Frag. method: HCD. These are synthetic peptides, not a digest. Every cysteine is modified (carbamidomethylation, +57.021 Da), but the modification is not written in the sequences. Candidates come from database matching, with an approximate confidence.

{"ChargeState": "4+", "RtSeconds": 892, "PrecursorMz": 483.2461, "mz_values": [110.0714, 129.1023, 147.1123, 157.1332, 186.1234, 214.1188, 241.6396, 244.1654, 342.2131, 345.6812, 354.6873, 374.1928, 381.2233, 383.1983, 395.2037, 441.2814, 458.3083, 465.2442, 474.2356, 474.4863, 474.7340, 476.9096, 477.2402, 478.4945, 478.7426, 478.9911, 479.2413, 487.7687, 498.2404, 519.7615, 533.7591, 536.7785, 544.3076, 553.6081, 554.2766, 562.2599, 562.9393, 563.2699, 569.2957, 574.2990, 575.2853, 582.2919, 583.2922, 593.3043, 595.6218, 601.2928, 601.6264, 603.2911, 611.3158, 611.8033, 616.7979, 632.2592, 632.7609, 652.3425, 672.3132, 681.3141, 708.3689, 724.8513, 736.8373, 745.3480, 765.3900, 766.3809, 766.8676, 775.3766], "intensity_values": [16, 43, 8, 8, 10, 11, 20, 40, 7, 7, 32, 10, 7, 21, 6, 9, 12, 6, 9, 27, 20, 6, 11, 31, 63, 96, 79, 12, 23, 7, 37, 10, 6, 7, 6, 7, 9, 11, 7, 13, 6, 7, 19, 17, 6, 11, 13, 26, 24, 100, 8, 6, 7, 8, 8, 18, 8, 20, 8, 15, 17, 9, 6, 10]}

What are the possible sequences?
KVNVQECHAVGPETHPK, 0.99

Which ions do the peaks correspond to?
110.07 (imm. H), 129.10 (y_1-H2O), 147.11 (y_1), 186.12 (internal-VN-CO), 214.12 (internal-VN), 241.64 (y_4++), 244.17 (y_2), 342.21 (b_3), 345.68 (y_6-H2O++), 354.69 (y_6++), 374.19 (y_7-H2O++), 381.22 (y_3), 383.20 (y_7++), 441.28 (b_4), 465.24 (y_4-NH3), 478.74 (parent-H2O++++), 478.99 (parent-NH3++++), 479.24 (parent-NH3++++ M+1), 498.24 (b_8++), 533.76 (b_9++), 536.78 (y_10++), 562.26 (internal-PETHP), 562.94 (b_15+++), 563.27 (b_15+++ M+1), 583.29 (b_10++), 593.30 (y_5-H2O), 601.29 (y_16+++), 601.63 (y_16+++ M+1), 603.29 (b_11-NH3++), 611.32 (y_5), 611.80 (b_11++), 616.80 (y_11++), 672.31 (y_12-H2O++), 681.31 (y_12++), 708.37 (y_6), 724.85 (b_13++), 736.84 (y_13-NH3++), 745.35 (y_13++), 765.39 (y_7), 766.87 (b_14-NH3++), 775.38 (b_14++)

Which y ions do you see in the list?
y1, y2, y3, y4, y5, y6, y7, y10, y11, y12, y13 and y16.

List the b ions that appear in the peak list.
b3, b4, b8, b9, b10, b11, b13, b14 and b15.